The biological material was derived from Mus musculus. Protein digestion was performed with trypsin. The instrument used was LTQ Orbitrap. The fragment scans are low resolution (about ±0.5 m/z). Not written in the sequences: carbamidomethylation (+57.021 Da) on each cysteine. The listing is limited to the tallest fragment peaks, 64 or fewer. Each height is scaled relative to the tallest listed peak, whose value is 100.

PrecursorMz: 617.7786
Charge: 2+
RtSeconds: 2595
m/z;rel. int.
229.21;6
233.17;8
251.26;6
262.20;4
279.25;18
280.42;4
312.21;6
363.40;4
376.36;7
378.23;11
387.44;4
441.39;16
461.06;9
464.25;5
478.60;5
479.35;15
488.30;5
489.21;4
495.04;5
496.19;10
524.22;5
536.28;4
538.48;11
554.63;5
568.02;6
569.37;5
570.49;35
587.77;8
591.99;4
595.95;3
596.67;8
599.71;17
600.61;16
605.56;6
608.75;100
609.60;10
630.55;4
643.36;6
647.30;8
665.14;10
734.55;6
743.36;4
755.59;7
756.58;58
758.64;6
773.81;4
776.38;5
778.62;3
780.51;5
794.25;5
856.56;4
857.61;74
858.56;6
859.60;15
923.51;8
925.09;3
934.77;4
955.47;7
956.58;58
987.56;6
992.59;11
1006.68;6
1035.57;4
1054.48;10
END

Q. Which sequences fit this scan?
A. YDVTWEEMR[Label:13C(6)]
Est. probability: 99%

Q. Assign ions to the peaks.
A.
p-H2O 2+: 608.75
y(6): 857.61
y(7): 956.58
y(5): 756.58
y(4): 570.49
b(2): 279.25
y(3): 441.39
b(4): 479.35
b(3): 378.23
b(8): 1054.48
b(5)-H2O: 647.30
b(7): 923.51
y(2): 312.21
a(2): 251.26
y(6) isotope: 858.56
b(6)-H2O: 776.38

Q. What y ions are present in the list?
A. y2, y3, y4, y5, y6 and y7.

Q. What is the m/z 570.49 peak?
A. That's y(4) at m/z 570.49, in other words the last 4 residues (EEMR), charge 1+.

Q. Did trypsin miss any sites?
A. It has none.